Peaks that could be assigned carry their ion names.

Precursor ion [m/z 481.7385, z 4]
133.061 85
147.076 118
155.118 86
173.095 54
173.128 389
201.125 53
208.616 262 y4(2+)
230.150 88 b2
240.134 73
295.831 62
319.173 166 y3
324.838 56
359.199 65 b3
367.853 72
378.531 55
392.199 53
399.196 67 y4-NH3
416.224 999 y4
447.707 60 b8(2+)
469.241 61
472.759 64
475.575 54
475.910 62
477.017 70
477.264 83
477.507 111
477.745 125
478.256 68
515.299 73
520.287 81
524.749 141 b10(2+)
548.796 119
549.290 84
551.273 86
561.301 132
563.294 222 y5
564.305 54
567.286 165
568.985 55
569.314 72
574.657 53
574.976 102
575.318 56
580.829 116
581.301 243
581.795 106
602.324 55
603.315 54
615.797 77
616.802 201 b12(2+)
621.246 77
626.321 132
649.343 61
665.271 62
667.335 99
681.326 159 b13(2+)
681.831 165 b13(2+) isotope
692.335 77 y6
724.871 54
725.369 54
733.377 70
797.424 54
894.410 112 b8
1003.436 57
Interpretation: TKESSSHHPGIAEFPSRG
ID confidence: probable, 90%
PTMs: none | Formula: C82H126N26O28 | Theoretical neutral mass: 1922.9235 Da | Bond coverage: 8 of 17 | Measured neutral mass: 1922.925 Da | Order not fixed by the main ion series: T1-K2, S4-H8, P9-G10, I11-A12, S16-G18

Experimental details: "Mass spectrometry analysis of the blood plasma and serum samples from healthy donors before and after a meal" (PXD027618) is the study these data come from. Material from Homo sapiens was analysed. Sample conditions: material: blood serum; clinical group: healthy; extract: endogenous peptides (below 10 kDa ultrafiltrate, C18 desalted). The peptides were not produced by a protease digestion step. Spectrometer: Q Exactive HF.